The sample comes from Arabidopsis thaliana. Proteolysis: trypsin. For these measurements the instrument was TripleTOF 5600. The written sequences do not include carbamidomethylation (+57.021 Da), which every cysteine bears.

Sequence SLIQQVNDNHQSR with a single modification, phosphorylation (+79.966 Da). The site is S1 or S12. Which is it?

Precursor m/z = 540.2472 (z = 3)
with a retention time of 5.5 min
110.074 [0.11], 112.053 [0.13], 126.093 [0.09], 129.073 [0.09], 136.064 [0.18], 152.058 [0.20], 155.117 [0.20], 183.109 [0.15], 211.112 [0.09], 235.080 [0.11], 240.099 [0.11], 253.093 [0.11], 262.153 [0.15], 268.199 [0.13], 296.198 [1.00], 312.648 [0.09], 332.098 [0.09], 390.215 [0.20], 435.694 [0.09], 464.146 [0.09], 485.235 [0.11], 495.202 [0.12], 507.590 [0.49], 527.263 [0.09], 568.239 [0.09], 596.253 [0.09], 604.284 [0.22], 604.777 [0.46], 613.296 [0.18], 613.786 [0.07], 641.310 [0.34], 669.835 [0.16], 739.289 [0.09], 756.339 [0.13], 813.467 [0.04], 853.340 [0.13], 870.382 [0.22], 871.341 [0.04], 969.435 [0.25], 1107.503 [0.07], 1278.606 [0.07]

Localization to S1 is in line with y5 at 641.310, y7 at 870.382 and y8 at 969.435; localization to S12 is not. The modified residue is S1: S(ph)LIQQVNDNHQSR.

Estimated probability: 99%
Annotation: 253.093 is a2 | 262.153 is y2 | 296.198 is b3-H3PO4 | 312.648 is y5-NH3++ | 390.215 is y3 | 435.694 is y7++ | 485.235 is y8++ | 507.590 is prec-H3PO4+++ | 527.263 is y4 | 604.284 is y10-H2O++ | 604.777 is y10-NH3++ | 613.296 is y10++ | 641.310 is y5 | 669.835 is y11++ | 756.339 is y6 | 853.340 is y7-NH3 | 870.382 is y7 | 969.435 is y8